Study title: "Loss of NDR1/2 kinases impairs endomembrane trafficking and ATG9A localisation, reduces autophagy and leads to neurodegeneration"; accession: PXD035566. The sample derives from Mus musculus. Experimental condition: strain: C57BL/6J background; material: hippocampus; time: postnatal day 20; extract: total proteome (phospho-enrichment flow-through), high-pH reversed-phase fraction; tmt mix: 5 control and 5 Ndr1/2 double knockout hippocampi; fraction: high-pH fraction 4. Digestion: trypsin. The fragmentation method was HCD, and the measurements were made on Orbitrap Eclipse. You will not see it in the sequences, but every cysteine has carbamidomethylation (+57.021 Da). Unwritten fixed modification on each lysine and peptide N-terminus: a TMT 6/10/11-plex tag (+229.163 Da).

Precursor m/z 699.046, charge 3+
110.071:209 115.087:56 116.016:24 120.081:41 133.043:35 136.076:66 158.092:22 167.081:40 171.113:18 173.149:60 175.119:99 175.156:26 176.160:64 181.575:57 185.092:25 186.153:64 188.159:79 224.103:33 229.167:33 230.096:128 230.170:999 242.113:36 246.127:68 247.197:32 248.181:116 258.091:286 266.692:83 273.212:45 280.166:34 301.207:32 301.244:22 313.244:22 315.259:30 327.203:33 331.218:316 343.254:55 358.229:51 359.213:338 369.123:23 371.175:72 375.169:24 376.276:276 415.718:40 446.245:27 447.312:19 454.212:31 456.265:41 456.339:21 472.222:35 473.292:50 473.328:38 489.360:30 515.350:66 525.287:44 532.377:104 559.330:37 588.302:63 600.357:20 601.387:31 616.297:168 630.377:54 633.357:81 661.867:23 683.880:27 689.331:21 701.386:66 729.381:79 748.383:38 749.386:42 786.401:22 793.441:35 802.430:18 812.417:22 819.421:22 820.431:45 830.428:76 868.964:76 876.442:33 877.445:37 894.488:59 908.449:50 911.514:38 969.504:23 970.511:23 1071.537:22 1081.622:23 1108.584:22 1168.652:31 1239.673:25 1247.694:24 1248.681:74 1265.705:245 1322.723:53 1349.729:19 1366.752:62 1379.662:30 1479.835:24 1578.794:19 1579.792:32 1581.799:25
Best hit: EPCITPSGITYDRK
P(correct): 99%
Modifications: only the fixed ones; Calculated mass: 2094.1185 Da; Cleavages seen: 11 of 13; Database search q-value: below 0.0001; Protein's organism: Mus musculus; Order not shown by the fragments: T10-D12
Assignments:
- y1, 376.276
- y2, 532.377
- y2(2+), 266.692
- y5, 911.514
- y7, 1081.622
- y8, 1168.652
- y9, 1265.705
- y9(2+), 633.357
- y10, 1366.752
- y10(2+), 683.880
- y11, 1479.835
- y12(2+), 820.431
- y13(2+), 868.964
- b1, 359.213
- b2, 456.265
- b3, 616.297
- b4, 729.381
- b5, 830.428
- b8, 1071.537
- y2-NH3, 515.350
- y3-NH3, 630.377
- y4-NH3, 793.441
- y5-NH3, 894.488
- y9-H2O, 1247.694
- y9-NH3, 1248.681
- y10-NH3, 1349.729
- b5-H2O, 812.417
- a1, 331.218
- a3, 588.302
- a4, 701.386
- a5, 802.430
- internal PSG-H2O, 224.103
- internal PSG, 242.113
- internal PCI, 371.175
- internal CIT, 375.169
- internal PCIT, 472.222
- imm(C(cam)), 133.043
- imm(Y), 136.076
- whole tag, 230.170